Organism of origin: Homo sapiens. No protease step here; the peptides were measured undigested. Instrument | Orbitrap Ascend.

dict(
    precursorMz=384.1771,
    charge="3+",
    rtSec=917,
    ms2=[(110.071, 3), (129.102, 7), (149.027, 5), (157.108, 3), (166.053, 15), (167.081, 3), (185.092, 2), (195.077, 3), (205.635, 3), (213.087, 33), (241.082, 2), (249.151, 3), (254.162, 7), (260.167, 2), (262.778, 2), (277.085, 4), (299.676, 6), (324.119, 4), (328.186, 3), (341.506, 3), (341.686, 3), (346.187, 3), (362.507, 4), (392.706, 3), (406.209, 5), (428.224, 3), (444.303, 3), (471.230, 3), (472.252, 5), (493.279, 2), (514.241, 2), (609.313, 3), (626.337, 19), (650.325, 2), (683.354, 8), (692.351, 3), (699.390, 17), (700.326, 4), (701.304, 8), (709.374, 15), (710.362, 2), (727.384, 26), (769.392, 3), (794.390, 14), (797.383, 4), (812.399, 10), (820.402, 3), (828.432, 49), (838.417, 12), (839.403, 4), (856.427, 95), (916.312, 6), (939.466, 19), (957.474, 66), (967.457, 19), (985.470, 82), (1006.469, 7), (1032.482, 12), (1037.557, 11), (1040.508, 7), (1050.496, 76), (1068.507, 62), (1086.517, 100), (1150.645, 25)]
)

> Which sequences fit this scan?
1) RPRSETEEM[Oxidation]	near certain

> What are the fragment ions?
b7+ at 856.427, b8+ at 985.470, a8+ at 957.474, a7+ at 828.432, b6+ at 727.384, b5+ at 626.337, b8-H2O+ at 967.457, a6+ at 699.390, y1+ at 166.053, b6-H2O+ at 709.374, b7-H2O+ at 838.417, b2+ at 254.162, y2-H2O+ at 277.085, int(PRSETE) at 700.326, b7-NH3+ at 839.403, b5-NH3+ at 609.313, b3++ at 205.635, b4++ at 249.151, b6-NH3+ at 710.362

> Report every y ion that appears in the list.
y1.